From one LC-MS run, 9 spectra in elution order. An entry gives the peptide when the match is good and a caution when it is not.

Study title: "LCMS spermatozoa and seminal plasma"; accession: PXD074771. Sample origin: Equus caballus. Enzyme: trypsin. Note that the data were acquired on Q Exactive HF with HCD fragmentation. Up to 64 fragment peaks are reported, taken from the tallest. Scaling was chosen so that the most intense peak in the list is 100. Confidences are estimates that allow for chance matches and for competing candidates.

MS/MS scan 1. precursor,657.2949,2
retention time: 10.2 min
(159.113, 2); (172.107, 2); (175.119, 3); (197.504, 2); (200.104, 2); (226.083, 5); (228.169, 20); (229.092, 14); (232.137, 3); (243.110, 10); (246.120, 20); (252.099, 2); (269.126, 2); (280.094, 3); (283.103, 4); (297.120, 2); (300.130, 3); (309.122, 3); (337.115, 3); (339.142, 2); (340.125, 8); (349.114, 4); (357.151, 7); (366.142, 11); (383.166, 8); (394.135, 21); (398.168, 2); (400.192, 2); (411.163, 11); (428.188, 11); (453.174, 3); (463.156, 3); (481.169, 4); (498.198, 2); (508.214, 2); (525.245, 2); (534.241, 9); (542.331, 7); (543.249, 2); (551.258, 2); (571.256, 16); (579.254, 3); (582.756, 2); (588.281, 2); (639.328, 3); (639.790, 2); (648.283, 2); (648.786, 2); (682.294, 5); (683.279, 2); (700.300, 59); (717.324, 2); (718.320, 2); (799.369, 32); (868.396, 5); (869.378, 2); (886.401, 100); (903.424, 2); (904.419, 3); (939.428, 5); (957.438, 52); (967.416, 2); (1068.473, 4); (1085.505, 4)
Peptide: no peptide assigned

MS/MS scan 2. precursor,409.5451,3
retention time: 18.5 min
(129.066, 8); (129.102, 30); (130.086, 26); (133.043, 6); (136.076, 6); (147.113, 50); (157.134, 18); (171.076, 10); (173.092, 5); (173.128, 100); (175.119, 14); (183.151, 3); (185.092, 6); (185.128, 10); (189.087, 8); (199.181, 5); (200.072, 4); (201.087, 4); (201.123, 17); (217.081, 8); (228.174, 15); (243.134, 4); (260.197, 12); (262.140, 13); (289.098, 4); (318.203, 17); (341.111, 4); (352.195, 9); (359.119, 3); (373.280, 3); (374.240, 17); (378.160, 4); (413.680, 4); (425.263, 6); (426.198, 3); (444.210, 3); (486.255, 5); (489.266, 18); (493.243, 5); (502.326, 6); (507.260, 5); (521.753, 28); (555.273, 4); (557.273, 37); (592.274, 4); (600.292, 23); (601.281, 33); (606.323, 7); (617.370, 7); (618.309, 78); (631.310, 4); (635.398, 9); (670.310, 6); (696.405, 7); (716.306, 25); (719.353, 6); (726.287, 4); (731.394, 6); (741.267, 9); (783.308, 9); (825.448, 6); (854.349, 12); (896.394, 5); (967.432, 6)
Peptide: IAGC[+57.0215]EH[+57.0215]ELLK, probability 75%
Fragment matches:
(129.066, 8) "unknown"; (129.102, 30) "y1-18"; (130.086, 26) "y1-17"; (133.043, 6) "C(cam) immonium"; (136.076, 6) "unknown"; (147.113, 50) "y1"; (157.134, 18) "a2"; (171.076, 10) "unknown"; (173.092, 5) "unknown"; (173.128, 100) "unknown"; (175.119, 14) "unknown"; (183.151, 3) "unknown"; (185.092, 6) "unknown"; (185.128, 10) "b2"; (189.087, 8) "unknown"; (199.181, 5) "unknown"; (200.072, 4) "unknown"; (201.087, 4) "unknown"; (201.123, 17) "unknown"; (217.081, 8) "unknown"; (228.174, 15) "unknown"; (243.134, 4) "unknown"; (260.197, 12) "y2"; (262.140, 13) "unknown"; (289.098, 4) "internal-AGC[+57.0215]"; (318.203, 17) "unknown"; (341.111, 4) "unknown"; (352.195, 9) "unknown"; (359.119, 3) "unknown"; (373.280, 3) "y3"; (374.240, 17) "unknown"; (378.160, 4) "unknown"; (413.680, 4) "unknown"; (425.263, 6) "unknown"; (426.198, 3) "unknown"; (444.210, 3) "unknown"; (486.255, 5) "unknown"; (489.266, 18) "unknown"; (493.243, 5) "y7^2"; (502.326, 6) "y4"; (507.260, 5) "unknown"; (521.753, 28) "y8^2"; (555.273, 4) "unknown"; (557.273, 37) "y9^2"; (592.274, 4) "unknown"; (600.292, 23) "unknown"; (601.281, 33) "unknown"; (606.323, 7) "unknown"; (617.370, 7) "unknown"; (618.309, 78) "unknown"; (631.310, 4) "unknown"; (635.398, 9) "unknown"; (670.310, 6) "unknown"; (696.405, 7) "y5"; (716.306, 25) "unknown"; (719.353, 6) "unknown"; (726.287, 4) "unknown"; (731.394, 6) "unknown"; (741.267, 9) "unknown"; (783.308, 9) "unknown"; (825.448, 6) "y6"; (854.349, 12) "b7"; (896.394, 5) "unknown"; (967.432, 6) "b8"

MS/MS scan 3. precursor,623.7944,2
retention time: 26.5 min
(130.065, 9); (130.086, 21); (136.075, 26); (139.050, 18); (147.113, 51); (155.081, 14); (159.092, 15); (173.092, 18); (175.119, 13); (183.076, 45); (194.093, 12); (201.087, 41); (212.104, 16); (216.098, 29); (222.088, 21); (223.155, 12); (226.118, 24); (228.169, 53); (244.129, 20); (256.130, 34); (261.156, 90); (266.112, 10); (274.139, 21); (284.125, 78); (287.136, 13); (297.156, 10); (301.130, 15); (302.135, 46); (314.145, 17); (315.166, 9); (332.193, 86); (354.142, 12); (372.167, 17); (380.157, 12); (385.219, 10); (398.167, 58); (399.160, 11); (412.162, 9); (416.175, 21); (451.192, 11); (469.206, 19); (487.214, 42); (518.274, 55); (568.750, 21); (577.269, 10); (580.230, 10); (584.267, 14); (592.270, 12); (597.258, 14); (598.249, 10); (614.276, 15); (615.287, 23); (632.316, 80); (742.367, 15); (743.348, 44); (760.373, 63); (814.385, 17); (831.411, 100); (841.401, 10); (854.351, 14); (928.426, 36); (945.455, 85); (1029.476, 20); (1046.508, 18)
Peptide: [+27.9949]-TATNAQNWANK, probability 90%
Calculated mass: 1245.5738 Da
Mass error: +0.3 ppm
Fragment matches:
(130.065, 9) "unknown"; (130.086, 21) "y1-17"; (136.075, 26) "unknown"; (139.050, 18) "unknown"; (147.113, 51) "y1"; (155.081, 14) "unknown"; (159.092, 15) "W immonium"; (173.092, 18) "a2"; (175.119, 13) "unknown"; (183.076, 45) "b2-18"; (194.093, 12) "unknown"; (201.087, 41) "b2"; (212.104, 16) "unknown"; (216.098, 29) "internal-TN"; (222.088, 21) "unknown"; (223.155, 12) "unknown"; (226.118, 24) "unknown"; (228.169, 53) "unknown"; (244.129, 20) "y2-17"; (256.130, 34) "unknown"; (261.156, 90) "y2"; (266.112, 10) "unknown"; (274.139, 21) "a3"; (284.125, 78) "b3-18"; (287.136, 13) "internal-ATN"; (297.156, 10) "unknown"; (301.130, 15) "internal-NW"; (302.135, 46) "b3"; (314.145, 17) "internal-NAQ"; (315.166, 9) "y3-17"; (332.193, 86) "y3"; (354.142, 12) "unknown"; (372.167, 17) "internal-NWA"; (380.157, 12) "unknown"; (385.219, 10) "unknown"; (398.167, 58) "b4-18"; (399.160, 11) "unknown"; (412.162, 9) "unknown"; (416.175, 21) "b4"; (451.192, 11) "unknown"; (469.206, 19) "b5-18"; (487.214, 42) "b5"; (518.274, 55) "y4"; (568.750, 21) "unknown"; (577.269, 10) "unknown"; (580.230, 10) "unknown"; (584.267, 14) "unknown"; (592.270, 12) "unknown"; (597.258, 14) "b6-18"; (598.249, 10) "b6-17"; (614.276, 15) "unknown"; (615.287, 23) "parent-17^2"; (632.316, 80) "y5"; (742.367, 15) "unknown"; (743.348, 44) "y6-17"; (760.373, 63) "y6"; (814.385, 17) "y7-17"; (831.411, 100) "y7"; (841.401, 10) "unknown"; (854.351, 14) "unknown"; (928.426, 36) "y8-17"; (945.455, 85) "y8"; (1029.476, 20) "y9-17"; (1046.508, 18) "y9"

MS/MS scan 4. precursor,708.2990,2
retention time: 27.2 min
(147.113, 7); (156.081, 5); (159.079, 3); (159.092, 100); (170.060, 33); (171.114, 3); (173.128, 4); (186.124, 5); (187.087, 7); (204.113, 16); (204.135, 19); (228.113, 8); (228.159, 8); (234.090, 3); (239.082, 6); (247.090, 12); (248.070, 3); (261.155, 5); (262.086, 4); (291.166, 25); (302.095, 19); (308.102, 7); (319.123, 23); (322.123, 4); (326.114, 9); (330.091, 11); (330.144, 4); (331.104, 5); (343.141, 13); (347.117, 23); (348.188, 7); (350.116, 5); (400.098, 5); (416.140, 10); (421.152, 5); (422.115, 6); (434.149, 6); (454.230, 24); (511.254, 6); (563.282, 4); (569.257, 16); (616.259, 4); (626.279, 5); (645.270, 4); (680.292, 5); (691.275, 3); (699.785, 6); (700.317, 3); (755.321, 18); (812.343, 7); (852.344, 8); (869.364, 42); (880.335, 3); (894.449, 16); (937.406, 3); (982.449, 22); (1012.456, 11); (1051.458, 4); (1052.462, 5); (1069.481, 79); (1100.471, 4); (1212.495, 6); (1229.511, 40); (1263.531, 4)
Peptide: WC[+57.0215]SLNE[+57.0215]DYSGK, probability 35%; alternatively WC[+57.0215]SLNEDYSGK[+57.0215], probability 20%; alternatively WC[+57.0215]SLNED[+57.0215]YSGK, probability 20%
Localization is not certain.
Fragment matches for the leading candidate:
(147.113, 7) "y1"; (156.081, 5) "unknown"; (159.079, 3) "unknown"; (159.092, 100) "W immonium"; (170.060, 33) "unknown"; (171.114, 3) "unknown"; (173.128, 4) "unknown"; (186.124, 5) "y2-18"; (187.087, 7) "unknown"; (204.113, 16) "unknown"; (204.135, 19) "y2"; (228.113, 8) "unknown"; (228.159, 8) "unknown"; (234.090, 3) "unknown"; (239.082, 6) "unknown"; (247.090, 12) "unknown"; (248.070, 3) "internal-C[+57.0215]S"; (261.155, 5) "unknown"; (262.086, 4) "unknown"; (291.166, 25) "y3"; (302.095, 19) "unknown"; (308.102, 7) "unknown"; (319.123, 23) "a2"; (322.123, 4) "unknown"; (326.114, 9) "unknown"; (330.091, 11) "unknown"; (330.144, 4) "unknown"; (331.104, 5) "unknown"; (343.141, 13) "unknown"; (347.117, 23) "b2"; (348.188, 7) "unknown"; (350.116, 5) "unknown"; (400.098, 5) "unknown"; (416.140, 10) "b3-18"; (421.152, 5) "unknown"; (422.115, 6) "unknown"; (434.149, 6) "b3"; (454.230, 24) "y4"; (511.254, 6) "unknown"; (563.282, 4) "unknown"; (569.257, 16) "y5"; (616.259, 4) "unknown"; (626.279, 5) "unknown"; (645.270, 4) "unknown"; (680.292, 5) "unknown"; (691.275, 3) "unknown"; (699.785, 6) "parent-17^2"; (700.317, 3) "unknown"; (755.321, 18) "y6"; (812.343, 7) "unknown"; (852.344, 8) "y7-17"; (869.364, 42) "y7"; (880.335, 3) "unknown"; (894.449, 16) "unknown"; (937.406, 3) "unknown"; (982.449, 22) "y8"; (1012.456, 11) "unknown"; (1051.458, 4) "unknown"; (1052.462, 5) "y9-17"; (1069.481, 79) "y9"; (1100.471, 4) "unknown"; (1212.495, 6) "y10-17"; (1229.511, 40) "y10"; (1263.531, 4) "unknown"

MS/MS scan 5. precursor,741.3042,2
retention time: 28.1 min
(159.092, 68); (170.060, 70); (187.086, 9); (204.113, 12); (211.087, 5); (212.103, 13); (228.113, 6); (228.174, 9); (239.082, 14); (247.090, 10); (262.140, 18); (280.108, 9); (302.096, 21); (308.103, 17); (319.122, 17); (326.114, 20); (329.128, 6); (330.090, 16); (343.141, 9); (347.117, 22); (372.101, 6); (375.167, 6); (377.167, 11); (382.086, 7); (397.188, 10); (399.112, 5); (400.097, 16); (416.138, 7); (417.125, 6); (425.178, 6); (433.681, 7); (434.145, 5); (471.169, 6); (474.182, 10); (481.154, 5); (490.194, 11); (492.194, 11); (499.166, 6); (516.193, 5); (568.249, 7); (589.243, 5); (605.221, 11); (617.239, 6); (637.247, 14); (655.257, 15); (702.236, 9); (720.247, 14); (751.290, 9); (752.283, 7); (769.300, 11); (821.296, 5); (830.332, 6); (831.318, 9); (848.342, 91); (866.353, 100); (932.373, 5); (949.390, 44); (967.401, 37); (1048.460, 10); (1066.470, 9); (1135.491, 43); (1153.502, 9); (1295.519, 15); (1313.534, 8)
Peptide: WC[+57.0215]SVTPNYD[-18.0106]DDK, probability 70%; alternatively WC[+57.0215]SVT[-18.0106]PNYDDDK, probability 5%
Localization is not certain.
Fragment matches for the leading candidate:
(159.092, 68) "W immonium"; (170.060, 70) "unknown"; (187.086, 9) "unknown"; (204.113, 12) "unknown"; (211.087, 5) "unknown"; (212.103, 13) "internal-PN"; (228.113, 6) "unknown"; (228.174, 9) "unknown"; (239.082, 14) "unknown"; (247.090, 10) "unknown"; (262.140, 18) "y2"; (280.108, 9) "unknown"; (302.096, 21) "unknown"; (308.103, 17) "unknown"; (319.122, 17) "a2"; (326.114, 20) "unknown"; (329.128, 6) "unknown"; (330.090, 16) "unknown"; (343.141, 9) "unknown"; (347.117, 22) "b2"; (372.101, 6) "unknown"; (375.167, 6) "internal-PNY"; (377.167, 11) "y3"; (382.086, 7) "unknown"; (397.188, 10) "unknown"; (399.112, 5) "unknown"; (400.097, 16) "unknown"; (416.138, 7) "b3-18"; (417.125, 6) "unknown"; (425.178, 6) "unknown"; (433.681, 7) "unknown"; (434.145, 5) "b3"; (471.169, 6) "unknown"; (474.182, 10) "y4"; (481.154, 5) "unknown"; (490.194, 11) "unknown"; (492.194, 11) "unknown"; (499.166, 6) "unknown"; (516.193, 5) "unknown"; (568.249, 7) "y10^2"; (589.243, 5) "unknown"; (605.221, 11) "unknown"; (617.239, 6) "unknown"; (637.247, 14) "y5"; (655.257, 15) "unknown"; (702.236, 9) "internal-PNYD[-18.0106]DD"; (720.247, 14) "unknown"; (751.290, 9) "y6"; (752.283, 7) "unknown"; (769.300, 11) "unknown"; (821.296, 5) "unknown"; (830.332, 6) "y7-18"; (831.318, 9) "y7-17"; (848.342, 91) "y7"; (866.353, 100) "unknown"; (932.373, 5) "unknown"; (949.390, 44) "y8"; (967.401, 37) "unknown"; (1048.460, 10) "y9"; (1066.470, 9) "unknown"; (1135.491, 43) "y10"; (1153.502, 9) "unknown"; (1295.519, 15) "y11"; (1313.534, 8) "unknown"

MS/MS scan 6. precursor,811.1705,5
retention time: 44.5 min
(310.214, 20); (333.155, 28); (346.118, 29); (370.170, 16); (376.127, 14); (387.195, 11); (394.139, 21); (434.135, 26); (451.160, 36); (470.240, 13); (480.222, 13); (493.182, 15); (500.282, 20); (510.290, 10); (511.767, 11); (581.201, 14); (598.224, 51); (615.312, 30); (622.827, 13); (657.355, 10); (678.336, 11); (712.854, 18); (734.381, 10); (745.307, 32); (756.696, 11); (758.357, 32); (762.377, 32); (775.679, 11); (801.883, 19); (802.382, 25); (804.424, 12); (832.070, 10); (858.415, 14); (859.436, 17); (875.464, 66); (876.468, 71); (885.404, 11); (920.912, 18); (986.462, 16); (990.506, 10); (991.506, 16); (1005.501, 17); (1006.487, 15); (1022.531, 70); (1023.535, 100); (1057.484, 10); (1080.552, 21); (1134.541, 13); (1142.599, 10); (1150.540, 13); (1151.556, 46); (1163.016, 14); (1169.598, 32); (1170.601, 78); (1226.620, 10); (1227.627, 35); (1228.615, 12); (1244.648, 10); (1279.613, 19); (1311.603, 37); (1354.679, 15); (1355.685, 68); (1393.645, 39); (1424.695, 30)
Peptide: unidentified

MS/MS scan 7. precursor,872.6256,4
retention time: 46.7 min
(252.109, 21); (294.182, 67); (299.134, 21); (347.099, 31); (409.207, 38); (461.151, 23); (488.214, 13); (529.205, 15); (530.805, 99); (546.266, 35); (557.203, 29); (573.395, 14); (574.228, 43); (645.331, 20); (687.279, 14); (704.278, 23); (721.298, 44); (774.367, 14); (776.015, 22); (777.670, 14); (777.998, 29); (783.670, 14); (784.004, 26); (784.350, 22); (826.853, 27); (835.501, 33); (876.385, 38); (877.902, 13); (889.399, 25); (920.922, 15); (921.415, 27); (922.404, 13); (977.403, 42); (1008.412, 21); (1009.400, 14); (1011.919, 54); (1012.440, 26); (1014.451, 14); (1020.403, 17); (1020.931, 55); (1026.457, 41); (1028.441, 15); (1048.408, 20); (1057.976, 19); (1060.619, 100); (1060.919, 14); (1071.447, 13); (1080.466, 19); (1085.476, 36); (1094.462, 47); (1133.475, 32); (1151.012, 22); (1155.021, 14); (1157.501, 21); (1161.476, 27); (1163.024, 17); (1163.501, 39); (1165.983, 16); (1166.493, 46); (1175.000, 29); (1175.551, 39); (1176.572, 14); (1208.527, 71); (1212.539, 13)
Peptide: C[+57.0215]GENLFMSSIPNSWSDAIQNWHDEVHDFK plus an aluminium ion in place of three protons (+23.958 Da), site not determined, probability 40%
Fragment matches:
(252.109, 21) "unknown"; (294.182, 67) "y2"; (299.134, 21) "internal-PNS"; (347.099, 31) "b3"; (409.207, 38) "y3"; (461.151, 23) "b4"; (488.214, 13) "unknown"; (529.205, 15) "unknown"; (530.805, 99) "unknown"; (546.266, 35) "y4"; (557.203, 29) "b5-17"; (573.395, 14) "unknown"; (574.228, 43) "b5"; (645.331, 20) "y5"; (687.279, 14) "unknown"; (704.278, 23) "b6-17"; (721.298, 44) "b6"; (774.367, 14) "y6"; (776.015, 22) "unknown"; (777.670, 14) "unknown"; (777.998, 29) "unknown"; (783.670, 14) "y19^3"; (784.004, 26) "y19^3 isotope"; (784.350, 22) "unknown"; (826.853, 27) "unknown"; (835.501, 33) "unknown"; (876.385, 38) "unknown"; (877.902, 13) "unknown"; (889.399, 25) "y7"; (920.922, 15) "unknown"; (921.415, 27) "unknown"; (922.404, 13) "unknown"; (977.403, 42) "unknown"; (1008.412, 21) "unknown"; (1009.400, 14) "unknown"; (1011.919, 54) "unknown"; (1012.440, 26) "unknown"; (1014.451, 14) "unknown"; (1020.403, 17) "unknown"; (1020.931, 55) "unknown"; (1026.457, 41) "y8"; (1028.441, 15) "unknown"; (1048.408, 20) "unknown"; (1057.976, 19) "unknown"; (1060.619, 100) "unknown"; (1060.919, 14) "y17-17^2"; (1071.447, 13) "unknown"; (1080.466, 19) "unknown"; (1085.476, 36) "unknown"; (1094.462, 47) "unknown"; (1133.475, 32) "unknown"; (1151.012, 22) "unknown"; (1155.021, 14) "unknown"; (1157.501, 21) "unknown"; (1161.476, 27) "unknown"; (1163.024, 17) "unknown"; (1163.501, 39) "unknown"; (1165.983, 16) "y19-18^2"; (1166.493, 46) "y19-17^2"; (1175.000, 29) "y19^2"; (1175.551, 39) "unknown"; (1176.572, 14) "unknown"; (1208.527, 71) "unknown"; (1212.539, 13) "y9"

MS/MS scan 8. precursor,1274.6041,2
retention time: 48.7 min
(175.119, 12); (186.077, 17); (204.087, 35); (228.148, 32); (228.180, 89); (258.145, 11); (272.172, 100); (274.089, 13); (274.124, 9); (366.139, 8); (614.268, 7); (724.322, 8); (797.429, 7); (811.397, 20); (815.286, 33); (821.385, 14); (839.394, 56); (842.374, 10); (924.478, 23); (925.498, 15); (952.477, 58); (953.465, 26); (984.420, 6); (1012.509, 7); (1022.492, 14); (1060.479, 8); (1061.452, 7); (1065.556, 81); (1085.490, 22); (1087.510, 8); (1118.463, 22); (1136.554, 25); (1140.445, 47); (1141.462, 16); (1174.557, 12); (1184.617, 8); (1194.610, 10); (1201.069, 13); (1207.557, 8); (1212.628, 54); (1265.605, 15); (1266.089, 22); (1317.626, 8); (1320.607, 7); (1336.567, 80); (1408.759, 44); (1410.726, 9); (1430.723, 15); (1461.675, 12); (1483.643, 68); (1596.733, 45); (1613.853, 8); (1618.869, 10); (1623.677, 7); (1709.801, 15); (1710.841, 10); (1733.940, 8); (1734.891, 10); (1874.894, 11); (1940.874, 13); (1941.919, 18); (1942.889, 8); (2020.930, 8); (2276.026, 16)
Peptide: SLGLTDDHIIFPVPIDQC[+57.0215]IDEE, carrying a sodium ion in place of a proton (+21.982 Da) at an undetermined site, probability 90%
Organism: Equus caballus
Fragment matches:
(175.119, 12) "unknown"; (186.077, 17) "unknown"; (204.087, 35) "unknown"; (228.148, 32) "unknown"; (228.180, 89) "unknown"; (258.145, 11) "b3"; (272.172, 100) "unknown"; (274.089, 13) "unknown"; (274.124, 9) "internal-C[+57.0215]I"; (366.139, 8) "unknown"; (614.268, 7) "unknown"; (724.322, 8) "unknown"; (797.429, 7) "unknown"; (811.397, 20) "a8"; (815.286, 33) "y6"; (821.385, 14) "b8-18"; (839.394, 56) "b8"; (842.374, 10) "unknown"; (924.478, 23) "a9"; (925.498, 15) "unknown"; (952.477, 58) "b9"; (953.465, 26) "unknown"; (984.420, 6) "unknown"; (1012.509, 7) "unknown"; (1022.492, 14) "unknown"; (1060.479, 8) "unknown"; (1061.452, 7) "unknown"; (1065.556, 81) "b10"; (1085.490, 22) "unknown"; (1087.510, 8) "unknown"; (1118.463, 22) "unknown"; (1136.554, 25) "b20^2"; (1140.445, 47) "y9"; (1141.462, 16) "unknown"; (1174.557, 12) "y20^2"; (1184.617, 8) "unknown"; (1194.610, 10) "b11-18"; (1201.069, 13) "b21^2"; (1207.557, 8) "unknown"; (1212.628, 54) "b11"; (1265.605, 15) "parent-18^2"; (1266.089, 22) "parent-17^2"; (1317.626, 8) "unknown"; (1320.607, 7) "unknown"; (1336.567, 80) "y11"; (1408.759, 44) "b13"; (1410.726, 9) "unknown"; (1430.723, 15) "unknown"; (1461.675, 12) "unknown"; (1483.643, 68) "y12"; (1596.733, 45) "y13"; (1613.853, 8) "unknown"; (1618.869, 10) "b15"; (1623.677, 7) "unknown"; (1709.801, 15) "y14"; (1710.841, 10) "unknown"; (1733.940, 8) "b16"; (1734.891, 10) "unknown"; (1874.894, 11) "unknown"; (1940.874, 13) "unknown"; (1941.919, 18) "unknown"; (1942.889, 8) "unknown"; (2020.930, 8) "unknown"; (2276.026, 16) "unknown"

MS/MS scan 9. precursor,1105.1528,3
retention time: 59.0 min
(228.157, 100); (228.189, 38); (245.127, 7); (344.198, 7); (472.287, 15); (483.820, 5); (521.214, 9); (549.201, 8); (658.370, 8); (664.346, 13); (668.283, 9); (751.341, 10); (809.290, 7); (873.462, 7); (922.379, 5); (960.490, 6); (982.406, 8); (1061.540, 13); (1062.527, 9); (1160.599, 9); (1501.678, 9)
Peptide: WDMEDIM[+15.9949]LMGDFNAGC[+57.0215]SYVTSSQWPSIR via the M+1 peak, probability 20%; alternatively WDM[+15.9949]EDIMLMGDFNAGC[+57.0215]SYVTSSQWPSIR via the M+1 peak, probability 15%; alternatively WDMEDIMLM[+15.9949]GDFNAGC[+57.0215]SYVTSSQWPSIR via the M+1 peak, probability 15%
Localization is not certain.
Fragment matches for the leading candidate:
(228.157, 100) "unknown"; (228.189, 38) "unknown"; (245.127, 7) "unknown"; (344.198, 7) "unknown"; (472.287, 15) "y4"; (483.820, 5) "unknown"; (521.214, 9) "unknown"; (549.201, 8) "unknown"; (658.370, 8) "y5"; (664.346, 13) "unknown"; (668.283, 9) "unknown"; (751.341, 10) "unknown"; (809.290, 7) "unknown"; (873.462, 7) "y7"; (922.379, 5) "unknown"; (960.490, 6) "y8"; (982.406, 8) "unknown"; (1061.540, 13) "y9"; (1062.527, 9) "unknown"; (1160.599, 9) "y10"; (1501.678, 9) "unknown"